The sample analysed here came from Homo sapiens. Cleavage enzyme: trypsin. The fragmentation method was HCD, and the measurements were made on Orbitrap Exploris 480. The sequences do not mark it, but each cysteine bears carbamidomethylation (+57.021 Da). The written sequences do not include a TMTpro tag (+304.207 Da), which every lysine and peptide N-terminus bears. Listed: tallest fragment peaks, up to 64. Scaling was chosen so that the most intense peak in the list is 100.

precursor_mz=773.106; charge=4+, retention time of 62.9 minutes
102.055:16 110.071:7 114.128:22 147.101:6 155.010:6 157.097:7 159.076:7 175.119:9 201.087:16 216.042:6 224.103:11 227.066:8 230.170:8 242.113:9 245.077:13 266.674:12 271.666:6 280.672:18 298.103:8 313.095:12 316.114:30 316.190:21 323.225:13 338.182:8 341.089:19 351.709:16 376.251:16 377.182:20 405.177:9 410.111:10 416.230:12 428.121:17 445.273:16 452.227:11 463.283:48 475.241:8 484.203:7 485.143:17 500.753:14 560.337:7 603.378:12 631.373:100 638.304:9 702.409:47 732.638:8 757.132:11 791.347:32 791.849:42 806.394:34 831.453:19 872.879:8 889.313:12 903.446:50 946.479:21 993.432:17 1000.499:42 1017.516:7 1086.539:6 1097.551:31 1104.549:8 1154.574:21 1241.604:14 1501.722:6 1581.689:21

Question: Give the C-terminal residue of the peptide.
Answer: The residue is arginine (R).

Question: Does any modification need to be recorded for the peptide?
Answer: Yes. Mods: phosphorylation on Y15.

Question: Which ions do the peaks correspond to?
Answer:
175.119: y1 +R
338.182: y2 +Y
475.241: y3 +H
638.304: y4 +Y
806.394: y6 +PA
903.446: y7 +P
452.227: y7²⁺
1000.499: y8 +P
500.753: y8²⁺
1097.551: y9 +P
1154.574: y10 +G
1241.604: y11 +S
1581.689: y13 +PY[+79.9663]
791.347: y13²⁺
872.879: y14²⁺ +Y
993.432: y17²⁺ +PSG
376.251: b1 +A
463.283: b2 +S
560.337: b3 +P
631.373: b4 +A
702.409: b5 +A
831.453: b6 +E
946.479: b7 +D
1017.516: b8 +A
1104.549: b9 +S
445.273: b2-H2O
1086.539: b9-H2O
603.378: a4
159.076: int AS
201.087: int AE
224.103: int PSG-H2O
227.066: int ED-H2O
242.113: int PSG
245.077: int ED
298.103: int AED-H2O
313.095: int PY[+79.9663]-CO
316.114: int AED
341.089: int PY[+79.9663]
405.177: int PSGY
410.111: int PY[+79.9663]S-H2O
428.121: int PY[+79.9663]S
484.203: int PAAED
485.143: int PY[+79.9663]SG
102.055: E immonium
110.071: H immonium
216.042: Y(ph) immonium
791.849: y13²⁺ 13C

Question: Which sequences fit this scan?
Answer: ASPAAEDASPSGYPY[+79.9663]SGPPPPAYHYR
Assignment confidence: highly likely, 95%
Next best: ASPAAEDASPSGY[+79.9663]PYSGPPPPAYHYR, less likely, 5%
The fragments leave the site open.